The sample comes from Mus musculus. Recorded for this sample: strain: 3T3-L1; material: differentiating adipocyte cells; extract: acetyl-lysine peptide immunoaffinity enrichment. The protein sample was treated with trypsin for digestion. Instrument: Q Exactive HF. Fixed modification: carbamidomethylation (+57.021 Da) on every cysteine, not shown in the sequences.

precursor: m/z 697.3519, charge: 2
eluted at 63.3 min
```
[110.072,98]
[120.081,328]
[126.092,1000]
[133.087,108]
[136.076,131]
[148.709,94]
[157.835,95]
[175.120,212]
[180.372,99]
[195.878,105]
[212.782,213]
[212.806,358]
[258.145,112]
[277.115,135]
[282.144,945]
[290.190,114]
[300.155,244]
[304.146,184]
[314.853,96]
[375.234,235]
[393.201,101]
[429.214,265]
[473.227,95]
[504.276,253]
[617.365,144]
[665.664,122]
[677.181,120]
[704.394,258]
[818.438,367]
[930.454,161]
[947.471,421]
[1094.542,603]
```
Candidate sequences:
#1 EK[Acetyl]FENSIESLR, 95%
Modifications: acetylation on K2
Molecular formula: C60H96N16O22
Calculated monoisotopic mass: 1392.6885 Da
Error: +0.5 ppm
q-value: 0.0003
Neutral mass: 1392.689 Da
Residues the ladder does not order: E1-K2, S9-L10
Annotated peaks:
mz,ion
175.12,y1
375.23,y3
504.28,y4
617.37,y5
704.39,y6
818.44,y7
947.47,y8
1094.54,y9
300.16,b2
930.45,y8-NH3
282.14,b2-H2O
429.21,b3-H2O
277.12,int. FE
120.08,immonium F
126.09,immonium K(ac)-NH3